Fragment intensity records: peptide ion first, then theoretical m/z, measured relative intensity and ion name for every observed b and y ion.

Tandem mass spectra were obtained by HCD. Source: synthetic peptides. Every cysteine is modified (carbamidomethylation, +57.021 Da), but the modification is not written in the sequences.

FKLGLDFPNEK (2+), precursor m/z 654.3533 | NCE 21
[
147.113	7% y1
276.171	68% b2
389.255	25% b3
446.276	3% b4
487.251	13% y4
516.779	1% b9 2+
559.360	11% b5
580.819	13% y10 2+
634.320	45% y5
674.387	35% b6
749.346	20% y6
821.456	11% b7
862.430	6% y7
919.452	46% y8
1032.551	100% b9
1161.594	6% b10
]

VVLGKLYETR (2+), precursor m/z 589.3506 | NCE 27
[
175.119	5% y1
199.144	42% b2
276.167	28% y2
312.228	7% b3
369.250	4% b4
405.229	9% y6 2+
433.740	13% y7 2+
490.282	100% y8 2+
497.345	3% b5
539.816	29% y9 2+
568.273	20% y4
610.429	10% b6
681.357	33% y5
773.492	2% b7
809.452	10% y6
866.473	46% y7
902.535	10% b8
979.557	52% y8
1078.625	2% y9
]

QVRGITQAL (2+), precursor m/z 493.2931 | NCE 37
[
132.102	100% y1
203.139	49% y2
228.134	6% b2
277.674	4% b5 2+
384.235	14% b3
427.746	4% b8 2+
441.257	21% b4
554.341	43% b5
602.351	3% y6
655.389	75% b6
758.452	9% y7
783.447	84% b7
854.484	23% b8
]

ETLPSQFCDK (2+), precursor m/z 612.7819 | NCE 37
[
147.113	9% y1
231.098	29% b2
262.140	16% y2
422.170	46% y3
441.195	35% y7 2+
569.239	49% y4
697.297	16% y5
784.329	67% y6
881.382	100% y7
994.466	8% y8
]

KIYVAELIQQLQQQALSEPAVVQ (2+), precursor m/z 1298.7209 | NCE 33
[
147.076	24% y1
242.186	2% b2
246.145	37% y2
345.213	8% y3
405.250	4% b3
416.250	2% y4
504.318	8% b4
513.303	100% y5
575.355	5% b5
642.346	4% y6
704.398	7% b6
729.378	2% y7
778.446	2% b13 2+
817.482	12% b7
842.462	4% y8
877.994	6% b15 2+
930.566	14% b8
1058.625	3% b9
]

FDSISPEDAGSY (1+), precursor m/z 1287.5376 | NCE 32
[
182.081	5% y1
263.103	18% b2
269.113	9% y2
326.135	6% y3
350.135	33% b3
512.199	14% y5
550.251	9% b5
738.294	100% y7
825.326	20% y8
]

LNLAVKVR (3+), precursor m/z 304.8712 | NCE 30
[
175.119	57% y1
201.645	4% y3 2+
228.134	36% b2
251.179	7% y4 2+
274.187	38% y2
286.698	23% y5 2+
341.218	5% b3
400.261	14% y7 2+
402.282	97% y3
501.351	81% y4
572.388	100% y5
]

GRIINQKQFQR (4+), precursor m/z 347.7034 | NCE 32
[
175.119	54% y1
214.130	100% b2
225.627	2% y3 2+
303.178	28% y2
327.214	67% b3
353.703	9% y5 2+
440.298	20% b4
450.246	53% y3
469.780	2% b8 2+
474.754	4% y7 2+
554.341	5% b5
578.305	64% y4
682.399	3% b6
706.399	22% y5
810.494	3% b7
834.458	2% y6
]

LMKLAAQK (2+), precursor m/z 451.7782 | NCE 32
[
147.113	20% y1
245.132	12% b2
275.171	9% y2
329.716	31% y6 2+
346.208	20% y3
373.227	6% b3
395.236	29% y7 2+
417.246	40% y4
486.311	10% b4
530.330	78% y5
557.348	5% b5
628.385	6% b6
658.425	100% y6
756.444	2% b7
789.465	33% y7
]

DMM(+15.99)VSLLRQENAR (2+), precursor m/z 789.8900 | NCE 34
[
175.119	100% y1
246.156	14% y2
247.075	46% b2
360.199	49% y3
387.204	8% y6 2+
394.110	38% b3
443.746	5% y7 2+
489.242	11% y4
493.179	5% b4
500.288	19% y8 2+
543.804	16% y9 2+
580.211	5% b5
593.339	22% y10 2+
617.300	35% y5
666.856	3% y11 2+
732.377	73% y12 2+
773.401	5% y6
1086.601	3% y9
1219.581	5% b10
]

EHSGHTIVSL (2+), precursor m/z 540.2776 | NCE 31
[
110.071	8% immonium H
132.102	26% y1
219.134	100% y2
267.109	20% b2
325.138	72% b6 2+
381.680	80% b7 2+
431.214	31% b8 2+
548.221	26% b5
649.269	42% b6
762.353	39% b7
861.421	37% b8
]

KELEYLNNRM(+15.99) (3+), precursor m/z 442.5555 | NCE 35
[
166.053	12% y1
258.145	18% b2
275.624	2% y4 2+
322.154	8% y2
332.166	3% y5 2+
371.229	15% b3
436.197	31% y3
500.271	34% b4
550.240	100% y4
663.335	54% b5
776.419	3% b6
]

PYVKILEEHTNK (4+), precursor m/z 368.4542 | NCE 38
[
147.113	21% y1
250.135	6% y4 2+
261.123	100% b2
261.156	25% y2
301.189	3% b5 2+
314.656	2% y5 2+
360.192	23% b3
362.203	31% y3
435.719	5% y7 2+
488.287	3% b4
499.262	21% y4
601.371	2% b5
628.305	14% y5
757.348	17% y6
870.432	11% y7
983.516	5% y8
]